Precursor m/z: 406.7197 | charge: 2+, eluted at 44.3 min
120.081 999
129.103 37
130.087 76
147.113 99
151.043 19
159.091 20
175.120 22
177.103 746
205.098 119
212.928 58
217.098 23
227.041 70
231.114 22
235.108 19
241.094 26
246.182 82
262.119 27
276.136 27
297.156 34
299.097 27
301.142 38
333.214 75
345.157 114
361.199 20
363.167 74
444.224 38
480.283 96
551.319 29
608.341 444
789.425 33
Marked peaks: imm(F) at 120.08, y1-H2O+ at 129.10, y1-NH3+ at 130.09, y1+ at 147.11, a2+ at 177.10, b2+ at 205.10, int(FS-H2O) at 217.10, int(FS) at 235.11, y2+ at 246.18, b3+ at 262.12, int(FGA) at 276.14, y3+ at 333.21, int(GAFS) at 363.17, y4+ at 480.28, y5+ at 551.32, y6+ at 608.34
Top candidate: GFGAFSVK (prob. 99%)
Modified residues: none; Monoisotopic mass: 811.4228 Da; Error: +2.5 ppm; Share of listed intensity explained: 85%; Cleavages seen: 6 of 7; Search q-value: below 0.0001; Protein: Integration host factor subunit beta (ihfB, Q57FM3); Protein's organism: Brucella abortus; Precursor neutral mass: 811.425 Da

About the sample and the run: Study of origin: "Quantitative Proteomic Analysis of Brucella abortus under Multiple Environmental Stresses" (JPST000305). organism=Brucella abortus. Experimental condition: strain: 104-M; material: cells. Digestion: trypsin. These spectra were measured on Q Exactive.